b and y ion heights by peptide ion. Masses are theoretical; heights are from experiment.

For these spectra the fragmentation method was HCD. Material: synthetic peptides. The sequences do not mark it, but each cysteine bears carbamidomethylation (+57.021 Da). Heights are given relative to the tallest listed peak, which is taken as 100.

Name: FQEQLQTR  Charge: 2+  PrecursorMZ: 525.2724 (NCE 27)
175.119: 5 "y1" / 276.134: 67 "b2" / 276.167: 14 "y2" / 323.188: 1 "y5^2" / 387.709: 1 "y6^2" / 404.225: 19 "y3" / 405.177: 11 "b3" / 451.738: 11 "y7^2" /
533.235: 3 "b4" / 645.368: 27 "y5" / 774.410: 100 "y6" / 875.426: 1 "b7" / 902.469: 4 "y7"

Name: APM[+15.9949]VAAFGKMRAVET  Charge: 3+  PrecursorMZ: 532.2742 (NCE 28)
120.066: 100 "y1" / 169.097: 21 "b2" / 316.133: 7 "b3" / 417.729: 4 "y7^2" / 446.239: 7 "y8^2" / 486.238: 19 "b5" / 519.774: 7 "y9^2" / 555.292: 15 "y10^2" /
557.275: 5 "b6" / 590.811: 34 "y11^2" / 640.345: 60 "y12^2" / 706.355: 28 "y6" / 713.863: 91 "y13^2" / 738.379: 86 "b14^2" / 762.389: 29 "y14^2" / 891.472: 13 "y8"

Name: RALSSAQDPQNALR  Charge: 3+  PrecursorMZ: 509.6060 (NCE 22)
175.119: 5 "y1" / 228.146: 1 "b2" / 237.145: 1 "y4^2" / 258.150: 1 "b5^2" / 288.203: 4 "y2" / 293.669: 13 "b6^2" / 301.174: 1 "y5^2" / 341.230: 6 "b3" /
349.701: 100 "y6^2" / 357.698: 11 "b7^2" / 359.240: 5 "y3" / 407.214: 19 "y7^2" / 415.212: 17 "b8^2" / 428.262: 6 "b4" / 463.738: 3 "b9^2" / 471.244: 7 "y8^2" /
473.283: 14 "y4" / 506.762: 1 "y9^2" / 515.294: 23 "b5" / 527.767: 1 "b10^2" / 584.789: 2 "b11^2" / 586.331: 39 "b6" / 593.794: 1 "y11^2" / 601.342: 7 "y5" /
620.307: 6 "b12^2" / 676.849: 1 "b13^2" / 698.394: 63 "y6" / 714.389: 14 "b7" / 813.421: 23 "y7" / 829.416: 33 "b8" / 926.469: 1 "b9" / 941.480: 3 "y8" /
1054.528: 1 "b10"

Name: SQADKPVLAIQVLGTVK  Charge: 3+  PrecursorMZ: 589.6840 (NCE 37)
147.113: 33 "y1" / 216.098: 100 "b2" / 246.181: 30 "y2" / 259.171: 3 "y5^2" / 287.135: 20 "b3" / 314.158: 1 "b6^2" / 347.229: 19 "y3" / 372.734: 1 "y7^2" /
402.162: 17 "b4" / 404.250: 81 "y4" / 420.235: 6 "b8^2" / 429.276: 1 "y8^2" / 455.753: 10 "b9^2" / 517.334: 89 "y5" / 530.257: 12 "b5" / 576.325: 1 "b11^2" /
616.403: 82 "y6" / 619.398: 2 "y12^2" / 627.310: 5 "b6" / 683.445: 3 "y13^2" / 726.378: 22 "b7" / 744.461: 62 "y7" / 776.477: 1 "y15^2" / 839.462: 21 "b8" /
857.545: 24 "y8" / 910.499: 50 "b9" / 928.583: 20 "y9" / 1023.583: 7 "b10" / 1041.667: 8 "y10" / 1140.735: 2 "y11" / 1151.642: 1 "b11" / 1237.788: 9 "y12" /
1250.710: 1 "b12"

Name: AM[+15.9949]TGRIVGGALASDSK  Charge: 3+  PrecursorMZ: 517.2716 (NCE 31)
147.113: 13 "y1" / 219.080: 12 "b2" / 234.145: 39 "y2" / 267.129: 4 "b5^2" / 310.666: 4 "y6^2" / 320.127: 2 "b3" / 323.671: 5 "b6^2" / 349.172: 6 "y3" /
430.226: 5 "b9^2" / 436.204: 18 "y4" / 465.745: 2 "b10^2" / 507.241: 39 "y5" / 533.250: 6 "b5" / 587.333: 1 "y12^2" / 615.844: 22 "y13^2" / 620.325: 19 "y6" /
646.334: 13 "b6" / 666.367: 100 "y14^2" / 691.362: 4 "y7" / 739.885: 7 "y15^2" / 745.403: 4 "b7" / 748.384: 7 "y8" / 802.424: 3 "b8" / 805.405: 29 "y9" /
859.445: 5 "b9" / 904.473: 4 "y10" / 930.483: 15 "b10"

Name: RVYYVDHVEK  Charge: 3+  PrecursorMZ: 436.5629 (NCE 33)
147.113: 20 "y1" / 256.177: 26 "b2" / 256.645: 18 "y4^2" / 276.155: 10 "y2" / 314.158: 5 "y5^2" / 363.693: 2 "y6^2" / 375.224: 22 "y3" / 419.240: 100 "b3" /
445.224: 2 "y7^2" / 467.233: 34 "b7^2" / 512.283: 21 "y4" / 516.767: 4 "b8^2" / 581.288: 7 "b9^2" / 582.303: 99 "b4" / 627.310: 34 "y5" / 681.372: 12 "b5" /
726.378: 12 "y6" / 796.399: 82 "b6" / 889.441: 4 "y7" / 933.458: 9 "b7"

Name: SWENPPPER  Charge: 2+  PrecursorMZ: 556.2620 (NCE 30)
175.119: 4 "y1" / 249.637: 2 "y4^2" / 274.119: 49 "b2" / 298.164: 24 "y5^2" / 401.214: 6 "y3" / 403.161: 12 "b3" / 498.267: 25 "y4" / 517.204: 4 "b4" /
595.320: 100 "y5" / 614.257: 1 "b5" / 709.363: 37 "y6" / 838.405: 43 "y7"